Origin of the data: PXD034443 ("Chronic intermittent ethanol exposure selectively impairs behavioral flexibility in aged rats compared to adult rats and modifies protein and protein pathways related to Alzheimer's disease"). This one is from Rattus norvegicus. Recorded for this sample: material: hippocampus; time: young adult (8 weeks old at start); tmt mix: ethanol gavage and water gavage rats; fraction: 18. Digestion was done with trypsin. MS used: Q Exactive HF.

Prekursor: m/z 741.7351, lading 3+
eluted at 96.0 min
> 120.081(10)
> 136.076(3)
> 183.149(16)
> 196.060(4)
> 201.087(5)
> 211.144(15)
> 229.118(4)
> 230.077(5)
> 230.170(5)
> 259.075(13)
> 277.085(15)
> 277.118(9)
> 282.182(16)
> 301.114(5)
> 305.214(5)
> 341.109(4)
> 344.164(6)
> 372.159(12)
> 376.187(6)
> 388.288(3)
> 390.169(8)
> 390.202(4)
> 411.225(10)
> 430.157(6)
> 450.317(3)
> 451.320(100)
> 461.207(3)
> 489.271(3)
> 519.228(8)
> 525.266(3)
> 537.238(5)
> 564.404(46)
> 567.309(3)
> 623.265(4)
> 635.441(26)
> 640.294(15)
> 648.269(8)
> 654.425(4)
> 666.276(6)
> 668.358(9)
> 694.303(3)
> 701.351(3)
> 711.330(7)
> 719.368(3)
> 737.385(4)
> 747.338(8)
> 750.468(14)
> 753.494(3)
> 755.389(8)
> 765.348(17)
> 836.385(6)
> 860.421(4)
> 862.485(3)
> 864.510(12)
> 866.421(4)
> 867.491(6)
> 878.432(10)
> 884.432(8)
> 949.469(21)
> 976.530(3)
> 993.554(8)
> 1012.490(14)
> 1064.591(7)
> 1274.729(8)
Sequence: EM(ox)IFEVLAPLAENDAIK(tmtpro) (99%)
Cleavages seen: 14 of 16 | Species: Rattus norvegicus | Order not shown by the fragments: E1-M2, P9-L10
Peak identities: 451.320 = y1 | 564.404 = y2 | 635.441 = y3 | 949.469 = b8 | 765.348 = b6 | 282.182 = internal LAP | 183.149 = internal PL-CO | 640.294 = internal PLAEND | 277.085 = b2 | 211.144 = internal PL | 750.468 = y4 | 259.075 = b2-H2O | 864.510 = y5 | 372.159 = b3-H2O | 878.432 = b7 | 411.225 = internal PLAE | 120.081 = imm F | 277.118 = internal FE | 519.228 = b4-H2O | 1274.729 = y9 | 648.269 = b5-H2O | 993.554 = y6 | 390.169 = b3 | 747.338 = b6-H2O | 1064.591 = y7 | 666.276 = b5 | 430.157 = internal AEND | 376.187 = internal FEV | 201.087 = internal AE | 301.114 = internal NDA | 537.238 = b4 | 230.077 = internal ND | 305.214 = tag ion | 390.202 = internal IFE | 229.118 = internal EV | 860.421 = b7-H2O | 976.530 = y6-NH3 | 701.351 = b6-CH4SO | 489.271 = internal IFEV | 525.266 = internal PLAEN